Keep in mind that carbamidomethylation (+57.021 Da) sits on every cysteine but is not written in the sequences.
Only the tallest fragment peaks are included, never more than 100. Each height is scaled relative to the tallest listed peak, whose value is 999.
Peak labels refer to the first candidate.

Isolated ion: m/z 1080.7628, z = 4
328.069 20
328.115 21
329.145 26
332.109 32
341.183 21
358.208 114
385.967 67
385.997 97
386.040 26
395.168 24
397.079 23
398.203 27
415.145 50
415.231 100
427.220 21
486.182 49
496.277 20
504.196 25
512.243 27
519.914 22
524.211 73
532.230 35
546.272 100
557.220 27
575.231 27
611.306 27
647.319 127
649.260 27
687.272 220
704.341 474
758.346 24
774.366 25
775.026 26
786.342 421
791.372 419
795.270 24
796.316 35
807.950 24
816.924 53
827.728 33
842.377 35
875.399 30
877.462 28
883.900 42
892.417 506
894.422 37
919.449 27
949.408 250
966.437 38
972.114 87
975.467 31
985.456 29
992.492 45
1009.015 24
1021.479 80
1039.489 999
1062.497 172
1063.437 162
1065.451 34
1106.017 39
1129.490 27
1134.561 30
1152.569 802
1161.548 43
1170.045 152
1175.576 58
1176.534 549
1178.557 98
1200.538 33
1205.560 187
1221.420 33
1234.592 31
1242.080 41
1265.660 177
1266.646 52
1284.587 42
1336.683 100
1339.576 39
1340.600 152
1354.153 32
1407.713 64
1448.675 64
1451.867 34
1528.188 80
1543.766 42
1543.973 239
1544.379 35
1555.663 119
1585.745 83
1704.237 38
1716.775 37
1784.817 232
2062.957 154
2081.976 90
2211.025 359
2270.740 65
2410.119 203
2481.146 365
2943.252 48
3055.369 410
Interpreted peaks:
mz,ion
329.145,int. EQA
332.109,int. SED
341.183,y(3)-NH3
358.208,y(3)
395.168,b(4)
398.203,y(4)-NH3
415.231,y(4)
427.220,int. PSIE
524.211,b(5)
532.230,b(9) 2+
546.272,y(5)
647.319,y(6)
687.272,b(6)
704.341,y(7)
758.346,a(7)
786.342,b(7)
791.372,y(8)
827.728,b(22) 3+
842.377,b(14) 2+
875.399,y(9)-NH3
883.900,b(15)-H2O 2+
892.417,y(9)
949.408,b(8)
1021.479,y(10)-H2O
1039.489,y(10)
1063.437,b(9)
1106.017,b(19) 2+
1134.561,y(11)-H2O
1152.569,y(11)
1161.548,b(20)-NH3 2+
1170.045,b(20) 2+
1176.534,b(10)
1205.560,b(21) 2+
1265.660,y(12)
1284.587,b(23) 2+
1336.683,y(13)
1339.576,b(11)
1340.600,b(24)-NH3 2+
1407.713,y(14)
1528.188,b(28) 2+
1555.663,b(13)
1784.817,b(15)
2081.976,b(18)
2211.025,b(19)
2410.119,b(21)
2481.146,b(22)
3055.369,b(28)
Match: AHADEYVYNLYTDKTPSIEQAASEDTAAILFTSGTMGNPK
Confidence in the match: 99%
Elemental formula: C189H287N47O67S
Monoisotopic mass: 4319.0216 Da
Mass error: +0.1 ppm
Measured neutral mass: 4319.022 Da

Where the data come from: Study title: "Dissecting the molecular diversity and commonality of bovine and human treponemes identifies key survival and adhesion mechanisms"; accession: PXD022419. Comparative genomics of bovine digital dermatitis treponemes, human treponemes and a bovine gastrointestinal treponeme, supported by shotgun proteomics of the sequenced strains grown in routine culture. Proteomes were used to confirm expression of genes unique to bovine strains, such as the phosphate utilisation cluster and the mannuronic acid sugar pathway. Recorded for this sample: organism: Treponema phagedenis; material: cell pellet. Peptides were produced with trypsin as the protease. Measurements were performed with Q Exactive as the instrument.